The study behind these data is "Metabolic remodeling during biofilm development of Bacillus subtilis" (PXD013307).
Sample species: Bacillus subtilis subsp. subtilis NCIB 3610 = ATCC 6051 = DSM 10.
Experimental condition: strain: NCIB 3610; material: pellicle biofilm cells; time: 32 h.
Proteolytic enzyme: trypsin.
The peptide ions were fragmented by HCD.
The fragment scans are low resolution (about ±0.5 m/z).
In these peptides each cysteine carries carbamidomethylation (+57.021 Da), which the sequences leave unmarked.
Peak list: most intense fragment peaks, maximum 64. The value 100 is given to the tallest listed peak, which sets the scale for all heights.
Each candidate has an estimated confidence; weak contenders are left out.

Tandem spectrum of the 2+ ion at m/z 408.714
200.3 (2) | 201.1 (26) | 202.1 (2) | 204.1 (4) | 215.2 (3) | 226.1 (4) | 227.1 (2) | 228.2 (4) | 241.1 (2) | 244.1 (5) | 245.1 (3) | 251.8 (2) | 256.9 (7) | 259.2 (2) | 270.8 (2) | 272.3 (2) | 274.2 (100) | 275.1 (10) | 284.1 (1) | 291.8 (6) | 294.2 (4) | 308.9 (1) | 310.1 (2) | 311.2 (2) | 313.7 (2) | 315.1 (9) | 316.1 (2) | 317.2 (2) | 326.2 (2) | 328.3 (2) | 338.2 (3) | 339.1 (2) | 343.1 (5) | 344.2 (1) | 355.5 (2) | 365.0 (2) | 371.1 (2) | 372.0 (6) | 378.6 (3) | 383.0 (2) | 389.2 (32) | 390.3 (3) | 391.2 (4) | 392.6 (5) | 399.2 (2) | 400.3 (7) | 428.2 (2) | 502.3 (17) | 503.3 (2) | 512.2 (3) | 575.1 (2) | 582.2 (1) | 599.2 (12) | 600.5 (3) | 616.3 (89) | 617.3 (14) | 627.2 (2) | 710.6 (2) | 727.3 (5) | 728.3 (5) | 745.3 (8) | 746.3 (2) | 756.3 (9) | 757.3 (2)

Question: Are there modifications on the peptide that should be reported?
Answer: No, there is none to report.

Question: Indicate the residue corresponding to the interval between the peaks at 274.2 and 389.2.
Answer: A residue mass of 115.0, that of aspartate (D), matches the observed gap of 115.0.

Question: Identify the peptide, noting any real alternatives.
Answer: AENIDVR (99%)

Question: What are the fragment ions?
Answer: 274.2 -> y(2), 616.3 -> y(5), 389.2 -> y(3), 201.1 -> b(2), 502.3 -> y(4), 617.3 -> y(5) 13C, 599.2 -> y(5)-NH3, 315.1 -> b(3), 745.3 -> y(6), 728.3 -> y(6)-NH3, 727.3 -> y(6)-H2O, 390.3 -> y(3) 13C, 251.8 -> y(4)^2+, 746.3 -> y(6) 13C, 503.3 -> y(4) 13C